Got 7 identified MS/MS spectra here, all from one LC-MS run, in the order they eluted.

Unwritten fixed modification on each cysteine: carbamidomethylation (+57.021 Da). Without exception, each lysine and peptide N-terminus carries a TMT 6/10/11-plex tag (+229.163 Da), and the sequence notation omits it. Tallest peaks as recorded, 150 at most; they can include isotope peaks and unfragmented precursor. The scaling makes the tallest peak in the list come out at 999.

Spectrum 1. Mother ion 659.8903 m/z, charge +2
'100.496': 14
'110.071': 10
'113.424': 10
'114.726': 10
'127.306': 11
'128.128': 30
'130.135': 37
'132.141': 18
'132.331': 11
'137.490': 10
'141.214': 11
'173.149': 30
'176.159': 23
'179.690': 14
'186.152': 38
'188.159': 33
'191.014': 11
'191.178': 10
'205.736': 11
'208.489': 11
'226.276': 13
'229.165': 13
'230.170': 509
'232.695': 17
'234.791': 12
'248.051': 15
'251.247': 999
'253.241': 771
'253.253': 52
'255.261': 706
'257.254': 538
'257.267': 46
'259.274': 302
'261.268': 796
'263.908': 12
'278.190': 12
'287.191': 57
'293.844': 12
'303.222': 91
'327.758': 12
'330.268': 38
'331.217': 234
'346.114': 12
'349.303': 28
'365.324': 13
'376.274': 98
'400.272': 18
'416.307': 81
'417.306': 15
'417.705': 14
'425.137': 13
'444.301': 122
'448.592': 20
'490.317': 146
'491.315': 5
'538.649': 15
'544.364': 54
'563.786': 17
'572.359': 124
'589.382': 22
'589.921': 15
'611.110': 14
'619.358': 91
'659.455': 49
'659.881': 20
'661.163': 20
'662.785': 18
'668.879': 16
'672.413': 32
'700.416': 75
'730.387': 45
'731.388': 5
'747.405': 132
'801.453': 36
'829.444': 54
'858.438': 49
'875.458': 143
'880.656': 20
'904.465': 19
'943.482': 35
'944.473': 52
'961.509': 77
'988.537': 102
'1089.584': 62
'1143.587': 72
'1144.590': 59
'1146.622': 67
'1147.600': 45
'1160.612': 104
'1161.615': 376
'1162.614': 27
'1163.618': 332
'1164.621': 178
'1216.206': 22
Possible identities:
- TIQQENK - 90%
Calculated monoisotopic mass: 1317.7658 Da
Share of listed intensity explained: 20%
Labelled peaks: 128.13 is tag reporter, 130.14 is tag reporter, 230.17 is cleaved tag, 303.22 is a1, 331.22 is b1, 376.27 is y1, 416.31 is a2, 444.30 is b2, 490.32 is y2, 544.36 is a3, 572.36 is b3, 619.36 is y3, 700.42 is b4, 730.39 is y4-NH3, 731.39 is y4-NH3 13C

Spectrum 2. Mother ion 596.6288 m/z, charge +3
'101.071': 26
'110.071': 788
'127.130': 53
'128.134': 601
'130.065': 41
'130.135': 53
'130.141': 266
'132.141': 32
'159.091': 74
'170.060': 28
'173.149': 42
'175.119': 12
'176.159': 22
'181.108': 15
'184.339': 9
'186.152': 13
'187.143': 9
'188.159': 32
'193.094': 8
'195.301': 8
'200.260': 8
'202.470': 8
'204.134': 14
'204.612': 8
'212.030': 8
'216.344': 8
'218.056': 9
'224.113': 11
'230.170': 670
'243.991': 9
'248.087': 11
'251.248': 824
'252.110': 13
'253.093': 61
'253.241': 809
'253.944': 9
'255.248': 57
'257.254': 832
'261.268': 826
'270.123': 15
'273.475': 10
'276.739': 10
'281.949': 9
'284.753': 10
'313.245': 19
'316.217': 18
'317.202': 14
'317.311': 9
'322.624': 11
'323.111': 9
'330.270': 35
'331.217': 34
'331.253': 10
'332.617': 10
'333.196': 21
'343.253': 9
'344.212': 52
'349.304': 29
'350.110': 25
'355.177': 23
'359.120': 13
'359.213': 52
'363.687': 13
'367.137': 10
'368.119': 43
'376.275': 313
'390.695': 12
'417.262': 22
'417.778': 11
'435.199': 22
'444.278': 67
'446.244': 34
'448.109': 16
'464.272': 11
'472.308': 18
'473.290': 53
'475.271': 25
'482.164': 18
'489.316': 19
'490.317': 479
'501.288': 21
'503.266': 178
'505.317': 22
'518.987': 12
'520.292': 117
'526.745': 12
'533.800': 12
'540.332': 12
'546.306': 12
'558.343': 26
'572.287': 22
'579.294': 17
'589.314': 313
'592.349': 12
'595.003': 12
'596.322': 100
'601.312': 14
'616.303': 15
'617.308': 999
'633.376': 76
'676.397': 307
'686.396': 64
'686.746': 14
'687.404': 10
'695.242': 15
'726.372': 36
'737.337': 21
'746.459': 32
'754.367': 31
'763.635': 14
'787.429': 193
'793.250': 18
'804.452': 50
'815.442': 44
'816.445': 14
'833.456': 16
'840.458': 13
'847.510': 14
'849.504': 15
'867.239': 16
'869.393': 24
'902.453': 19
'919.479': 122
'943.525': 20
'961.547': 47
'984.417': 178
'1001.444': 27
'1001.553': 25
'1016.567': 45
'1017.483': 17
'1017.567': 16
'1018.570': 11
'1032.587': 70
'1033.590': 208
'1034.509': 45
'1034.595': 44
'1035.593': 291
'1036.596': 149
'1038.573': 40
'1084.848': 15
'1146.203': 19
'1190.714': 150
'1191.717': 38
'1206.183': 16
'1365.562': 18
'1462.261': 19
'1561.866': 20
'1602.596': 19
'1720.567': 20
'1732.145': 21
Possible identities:
- ESGNHDDQWNK - 99%
Calculated monoisotopic mass: 1786.8640 Da
Share of listed intensity explained: 49%
Labelled peaks: 101.07 is immonium Q, 110.07 is immonium H, 127.13 is tag reporter, 128.13 is tag reporter, 130.14 is tag reporter, 130.14 is tag reporter, 159.09 is immonium W, 230.17 is cleaved tag, 331.22 is a1, 359.12 is int(DDQ), 359.21 is b1, 367.14 is int(NHD), 368.12 is int(HDD), 376.28 is y1, 435.20 is b6++, 446.24 is b2, 472.31 is y2-H2O, 473.29 is y2-NH3, 475.27 is a3, 482.16 is int(NHDD), 490.32 is y2, 503.27 is b3, 589.31 is a4, 617.31 is b4, 676.40 is y3, 726.37 is a5, 737.34 is b5-NH3, 754.37 is b5, 787.43 is y4-NH3, 804.45 is y4, 869.39 is b6, 902.45 is y5-NH3, 919.48 is y5, 984.42 is b7, 1017.48 is y6-NH3, 1034.51 is y6

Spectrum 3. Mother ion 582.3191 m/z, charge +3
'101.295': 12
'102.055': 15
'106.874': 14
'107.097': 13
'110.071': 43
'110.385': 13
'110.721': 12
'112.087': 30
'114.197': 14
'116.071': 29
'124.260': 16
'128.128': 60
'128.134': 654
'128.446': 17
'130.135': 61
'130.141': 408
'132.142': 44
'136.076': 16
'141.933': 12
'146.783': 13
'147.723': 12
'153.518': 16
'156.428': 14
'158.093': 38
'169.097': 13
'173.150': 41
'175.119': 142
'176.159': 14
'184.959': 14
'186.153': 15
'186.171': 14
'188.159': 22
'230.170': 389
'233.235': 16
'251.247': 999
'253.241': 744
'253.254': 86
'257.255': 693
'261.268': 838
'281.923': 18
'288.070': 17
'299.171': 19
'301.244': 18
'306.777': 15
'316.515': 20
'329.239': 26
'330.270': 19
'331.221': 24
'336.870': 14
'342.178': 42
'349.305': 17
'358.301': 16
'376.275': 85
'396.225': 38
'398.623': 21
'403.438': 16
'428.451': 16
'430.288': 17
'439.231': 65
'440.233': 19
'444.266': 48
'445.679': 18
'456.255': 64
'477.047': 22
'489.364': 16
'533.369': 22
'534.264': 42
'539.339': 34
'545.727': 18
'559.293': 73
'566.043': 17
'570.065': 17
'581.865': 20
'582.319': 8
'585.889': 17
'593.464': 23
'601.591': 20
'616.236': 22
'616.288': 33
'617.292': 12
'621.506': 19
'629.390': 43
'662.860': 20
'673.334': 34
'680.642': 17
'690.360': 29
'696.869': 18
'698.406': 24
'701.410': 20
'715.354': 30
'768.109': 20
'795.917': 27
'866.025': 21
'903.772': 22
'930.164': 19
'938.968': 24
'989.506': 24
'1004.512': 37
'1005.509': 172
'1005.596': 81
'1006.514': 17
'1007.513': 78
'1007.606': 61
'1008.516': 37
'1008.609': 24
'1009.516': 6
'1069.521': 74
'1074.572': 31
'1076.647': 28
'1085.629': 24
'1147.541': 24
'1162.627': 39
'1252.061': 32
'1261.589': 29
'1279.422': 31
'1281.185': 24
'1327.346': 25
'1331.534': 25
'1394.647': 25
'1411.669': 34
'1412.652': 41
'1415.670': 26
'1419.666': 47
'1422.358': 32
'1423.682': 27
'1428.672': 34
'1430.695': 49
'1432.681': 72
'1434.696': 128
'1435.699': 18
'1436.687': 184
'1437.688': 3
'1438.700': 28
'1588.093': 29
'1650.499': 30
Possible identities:
- VDDNKVCPPSR - 90%
Calculated monoisotopic mass: 1743.9343 Da
Share of listed intensity explained: 26%
Labelled peaks: 112.09 is immonium R-NH3, 128.13 is tag reporter, 128.13 is tag reporter, 130.14 is tag reporter, 130.14 is tag reporter, 158.09 is y1-NH3, 175.12 is y1, 230.17 is cleaved tag, 301.24 is a1, 329.24 is b1, 342.18 is y3-NH3, 396.23 is y8+++, 439.23 is y4-NH3, 440.23 is y4-NH3 13C, 444.27 is b2, 456.26 is y4, 559.29 is b3, 582.32 is parent+++, 616.29 is y5, 617.29 is y5 13C, 673.33 is b4, 715.35 is y6

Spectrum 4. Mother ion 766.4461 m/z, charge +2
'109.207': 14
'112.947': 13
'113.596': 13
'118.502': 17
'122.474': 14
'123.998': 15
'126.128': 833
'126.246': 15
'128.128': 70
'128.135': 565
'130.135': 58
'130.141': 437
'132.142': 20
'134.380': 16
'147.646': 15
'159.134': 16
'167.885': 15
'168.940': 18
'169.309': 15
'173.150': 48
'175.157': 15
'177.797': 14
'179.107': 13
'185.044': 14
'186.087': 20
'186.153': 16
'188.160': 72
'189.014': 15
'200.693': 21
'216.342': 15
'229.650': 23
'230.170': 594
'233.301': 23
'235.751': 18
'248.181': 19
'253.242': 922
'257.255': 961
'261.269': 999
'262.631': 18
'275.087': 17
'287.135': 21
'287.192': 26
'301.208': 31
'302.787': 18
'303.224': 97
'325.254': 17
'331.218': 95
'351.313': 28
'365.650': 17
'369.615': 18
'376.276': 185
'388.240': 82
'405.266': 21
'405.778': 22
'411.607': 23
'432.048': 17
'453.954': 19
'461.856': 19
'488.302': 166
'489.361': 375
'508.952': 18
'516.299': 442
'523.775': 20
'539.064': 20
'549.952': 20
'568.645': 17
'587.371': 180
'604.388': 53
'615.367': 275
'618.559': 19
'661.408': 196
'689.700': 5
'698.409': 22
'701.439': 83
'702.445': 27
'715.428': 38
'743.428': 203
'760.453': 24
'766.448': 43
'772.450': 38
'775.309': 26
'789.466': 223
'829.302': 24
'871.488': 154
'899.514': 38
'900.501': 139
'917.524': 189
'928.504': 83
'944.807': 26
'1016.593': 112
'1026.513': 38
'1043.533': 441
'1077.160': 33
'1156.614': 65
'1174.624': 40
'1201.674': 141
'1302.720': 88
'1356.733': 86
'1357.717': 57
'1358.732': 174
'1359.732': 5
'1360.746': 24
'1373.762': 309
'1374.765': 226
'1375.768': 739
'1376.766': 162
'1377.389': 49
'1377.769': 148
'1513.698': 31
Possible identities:
- TGQVQQGDLK - 99%
Calculated monoisotopic mass: 1530.8772 Da
Share of listed intensity explained: 51%
Labelled peaks: 126.13 is tag reporter, 128.13 is tag reporter, 128.14 is tag reporter, 130.14 is tag reporter, 130.14 is tag reporter, 230.17 is cleaved tag, 303.22 is a1, 331.22 is b1, 376.28 is y1, 388.24 is b2, 488.30 is a3, 489.36 is y2, 516.30 is b3, 587.37 is a4, 604.39 is y3, 615.37 is b4, 661.41 is y4, 715.43 is a5, 743.43 is b5, 766.45 is parent++, 789.47 is y5, 871.49 is b6, 899.51 is y6-H2O, 900.50 is y6-NH3, 917.52 is y6, 928.50 is b7, 1016.59 is y7, 1026.51 is b8-NH3, 1043.53 is b8, 1156.61 is b9, 1201.67 is y9

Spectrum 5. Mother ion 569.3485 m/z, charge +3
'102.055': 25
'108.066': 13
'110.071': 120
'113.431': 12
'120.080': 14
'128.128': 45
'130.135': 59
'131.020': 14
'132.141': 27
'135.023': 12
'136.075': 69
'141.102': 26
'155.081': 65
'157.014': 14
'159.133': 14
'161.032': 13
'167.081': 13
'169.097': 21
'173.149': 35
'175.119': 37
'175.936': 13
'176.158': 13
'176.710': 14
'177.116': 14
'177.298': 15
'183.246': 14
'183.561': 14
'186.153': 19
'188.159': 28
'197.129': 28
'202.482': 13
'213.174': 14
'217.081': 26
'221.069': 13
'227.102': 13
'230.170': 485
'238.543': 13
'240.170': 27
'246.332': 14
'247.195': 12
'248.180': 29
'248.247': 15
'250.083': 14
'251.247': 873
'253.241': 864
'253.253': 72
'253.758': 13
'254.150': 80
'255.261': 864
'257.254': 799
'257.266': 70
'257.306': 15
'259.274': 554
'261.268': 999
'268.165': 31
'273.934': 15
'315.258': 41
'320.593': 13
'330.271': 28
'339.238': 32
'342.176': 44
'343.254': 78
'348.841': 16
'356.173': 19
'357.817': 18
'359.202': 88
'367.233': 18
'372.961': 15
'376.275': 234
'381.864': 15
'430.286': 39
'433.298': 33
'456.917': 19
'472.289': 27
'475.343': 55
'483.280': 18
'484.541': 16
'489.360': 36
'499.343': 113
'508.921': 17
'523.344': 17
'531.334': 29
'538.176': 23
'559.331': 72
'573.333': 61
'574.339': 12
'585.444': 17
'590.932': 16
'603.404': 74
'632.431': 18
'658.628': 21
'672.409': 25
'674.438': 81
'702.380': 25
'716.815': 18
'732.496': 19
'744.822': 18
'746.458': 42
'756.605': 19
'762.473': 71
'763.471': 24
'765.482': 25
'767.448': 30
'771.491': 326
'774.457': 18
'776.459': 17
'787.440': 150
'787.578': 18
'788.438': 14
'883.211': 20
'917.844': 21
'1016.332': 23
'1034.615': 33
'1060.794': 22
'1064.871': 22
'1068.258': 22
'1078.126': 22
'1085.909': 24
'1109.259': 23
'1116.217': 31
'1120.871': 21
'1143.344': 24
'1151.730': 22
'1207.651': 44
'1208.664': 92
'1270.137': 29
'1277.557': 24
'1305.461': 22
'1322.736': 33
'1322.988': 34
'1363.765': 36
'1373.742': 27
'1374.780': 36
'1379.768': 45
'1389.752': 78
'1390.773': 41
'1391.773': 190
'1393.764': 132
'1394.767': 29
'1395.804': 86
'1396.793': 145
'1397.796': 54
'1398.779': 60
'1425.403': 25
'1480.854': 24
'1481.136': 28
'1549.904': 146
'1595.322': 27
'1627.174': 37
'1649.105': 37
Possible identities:
- LSEIDEGKK - 90%
Calculated monoisotopic mass: 1705.0230 Da
Share of listed intensity explained: 12%
Labelled peaks: 102.06 is immonium E, 128.13 is tag reporter, 130.14 is tag reporter, 230.17 is cleaved tag, 315.26 is a1, 343.25 is b1, 376.28 is y1, 430.29 is b2, 531.33 is a3, 559.33 is b3, 672.41 is b4, 787.44 is b5, 788.44 is b5 13C, 1034.62 is y5, 1363.77 is y8

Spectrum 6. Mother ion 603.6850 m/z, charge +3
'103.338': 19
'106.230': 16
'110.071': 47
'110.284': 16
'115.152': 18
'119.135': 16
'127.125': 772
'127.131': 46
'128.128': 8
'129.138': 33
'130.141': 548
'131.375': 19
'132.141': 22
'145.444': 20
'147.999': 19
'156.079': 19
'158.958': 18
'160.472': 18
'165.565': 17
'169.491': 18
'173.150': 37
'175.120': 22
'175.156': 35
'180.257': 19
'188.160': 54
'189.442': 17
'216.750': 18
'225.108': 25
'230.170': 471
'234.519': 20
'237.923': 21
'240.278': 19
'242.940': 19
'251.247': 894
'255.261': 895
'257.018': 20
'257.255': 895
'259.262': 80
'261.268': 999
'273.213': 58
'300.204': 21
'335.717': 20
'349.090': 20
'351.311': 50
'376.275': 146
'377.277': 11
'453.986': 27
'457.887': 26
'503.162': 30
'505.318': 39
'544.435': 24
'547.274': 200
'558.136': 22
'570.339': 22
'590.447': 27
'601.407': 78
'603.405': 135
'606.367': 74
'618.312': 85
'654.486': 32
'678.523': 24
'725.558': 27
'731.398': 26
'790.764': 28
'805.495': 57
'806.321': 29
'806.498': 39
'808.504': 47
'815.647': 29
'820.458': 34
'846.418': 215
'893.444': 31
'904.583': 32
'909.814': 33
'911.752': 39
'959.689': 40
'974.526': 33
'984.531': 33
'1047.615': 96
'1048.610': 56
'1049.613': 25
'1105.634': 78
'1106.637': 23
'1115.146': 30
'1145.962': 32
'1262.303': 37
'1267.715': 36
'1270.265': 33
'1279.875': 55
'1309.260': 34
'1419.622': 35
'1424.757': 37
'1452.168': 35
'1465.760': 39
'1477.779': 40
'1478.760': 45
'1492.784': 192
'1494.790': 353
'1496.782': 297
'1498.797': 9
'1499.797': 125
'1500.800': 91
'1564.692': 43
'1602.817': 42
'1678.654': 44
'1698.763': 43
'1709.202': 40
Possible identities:
- AMDALDKTEK - 90%
Calculated monoisotopic mass: 1808.0322 Da
Share of listed intensity explained: 27%
Labelled peaks: 127.13 is tag reporter, 127.13 is tag reporter, 128.13 is tag reporter, 129.14 is tag reporter, 130.14 is tag reporter, 230.17 is cleaved tag, 273.21 is a1, 376.28 is y1, 377.28 is y1 13C, 505.32 is y2, 547.27 is b3, 606.37 is y3, 618.31 is b4, 731.40 is b5, 846.42 is b6

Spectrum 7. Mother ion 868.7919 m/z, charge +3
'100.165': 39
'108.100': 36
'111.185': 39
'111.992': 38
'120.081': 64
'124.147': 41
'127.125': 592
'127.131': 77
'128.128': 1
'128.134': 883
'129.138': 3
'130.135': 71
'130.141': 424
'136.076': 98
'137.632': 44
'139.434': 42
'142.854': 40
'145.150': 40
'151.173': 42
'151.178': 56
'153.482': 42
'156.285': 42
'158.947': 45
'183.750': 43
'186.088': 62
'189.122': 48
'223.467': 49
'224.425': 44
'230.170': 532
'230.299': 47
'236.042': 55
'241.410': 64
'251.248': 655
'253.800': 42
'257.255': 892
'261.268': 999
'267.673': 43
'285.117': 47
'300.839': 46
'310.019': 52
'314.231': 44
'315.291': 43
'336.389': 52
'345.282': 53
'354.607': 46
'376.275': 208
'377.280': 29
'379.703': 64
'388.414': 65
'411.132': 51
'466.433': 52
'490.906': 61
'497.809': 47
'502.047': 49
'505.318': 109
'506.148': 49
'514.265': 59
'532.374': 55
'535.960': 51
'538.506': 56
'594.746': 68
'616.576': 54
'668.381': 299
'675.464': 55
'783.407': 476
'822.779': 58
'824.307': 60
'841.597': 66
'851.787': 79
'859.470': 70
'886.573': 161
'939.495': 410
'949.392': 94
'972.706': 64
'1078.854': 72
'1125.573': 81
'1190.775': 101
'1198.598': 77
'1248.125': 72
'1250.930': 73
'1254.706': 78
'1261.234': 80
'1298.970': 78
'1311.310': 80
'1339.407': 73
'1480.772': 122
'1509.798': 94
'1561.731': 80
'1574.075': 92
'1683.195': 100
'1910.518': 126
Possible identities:
- LKGEYMGNEGQGVDYEK - 90%
Calculated monoisotopic mass: 2603.3510 Da
Share of listed intensity explained: 40%
Labelled peaks: 127.13 is tag reporter, 127.13 is tag reporter, 128.13 is tag reporter, 128.13 is tag reporter, 129.14 is tag reporter, 130.14 is tag reporter, 130.14 is tag reporter, 136.08 is immonium Y, 230.17 is cleaved tag, 376.28 is y1, 377.28 is y1 13C, 505.32 is y2, 668.38 is y3, 783.41 is y4, 886.57 is b4, 939.50 is y6, 1480.77 is b9

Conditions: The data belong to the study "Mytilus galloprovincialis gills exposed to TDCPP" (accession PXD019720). In terms of species, the sample is from Mytilus galloprovincialis. Proteins were cut into peptides with trypsin. Tandem mass spectra were obtained on LTQ Orbitrap Elite.